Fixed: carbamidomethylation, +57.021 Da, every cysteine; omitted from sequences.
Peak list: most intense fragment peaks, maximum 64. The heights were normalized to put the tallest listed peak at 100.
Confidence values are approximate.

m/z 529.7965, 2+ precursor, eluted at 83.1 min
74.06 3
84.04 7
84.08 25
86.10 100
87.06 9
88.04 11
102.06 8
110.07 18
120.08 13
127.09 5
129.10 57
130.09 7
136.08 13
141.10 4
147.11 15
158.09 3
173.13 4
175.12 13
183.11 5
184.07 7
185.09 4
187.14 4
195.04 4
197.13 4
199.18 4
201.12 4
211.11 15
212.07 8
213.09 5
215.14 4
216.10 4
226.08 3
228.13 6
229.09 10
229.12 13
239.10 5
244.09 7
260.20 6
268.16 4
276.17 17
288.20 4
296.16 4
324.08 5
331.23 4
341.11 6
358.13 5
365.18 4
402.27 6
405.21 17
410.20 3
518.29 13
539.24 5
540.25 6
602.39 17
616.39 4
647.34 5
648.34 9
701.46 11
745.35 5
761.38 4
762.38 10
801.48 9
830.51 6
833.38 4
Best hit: NNEVSLAALK (confidence 0.99)
Mods: none; Chemical formula: C45H79N13O16; Monoisotopic mass: 1057.5768 Da; Precursor error: +1.6 ppm; Share of listed intensity explained: 49%; Bonds covered: 7 of 9; Protein: Protein MON2 homolog (Mon2, Q80TL7); Taxon: Mus musculus; Order taken from the database: S5-L6
Interpreted peaks:
86.10,immonium L/I
129.10,y1-H2O
84.08,immonium K-NH3
602.39,y6
147.11,y1
701.46,y7
229.09,b2
87.06,a1
102.06,immonium E
212.07,b2-NH3
84.04,immonium E-H2O
130.09,y1-NH3
260.20,y2
341.11,b3-NH3
830.51,y8
402.27,y4
358.13,b3
331.23,y3

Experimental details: Sampled organism(s): Mus musculus. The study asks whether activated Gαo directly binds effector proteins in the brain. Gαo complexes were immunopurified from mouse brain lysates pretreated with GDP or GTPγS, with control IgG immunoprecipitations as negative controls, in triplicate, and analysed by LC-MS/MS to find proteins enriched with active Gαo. Experimental condition: material: whole brain lysate immunoprecipitate; treatment: anti-Gαo IP, GDP; dose: 100 µM nucleotide; extract: gel plug in-gel tryptic digest. Digestion of the proteins employed trypsin. MS2 spectra: HCD, acquired on Q Exactive Plus.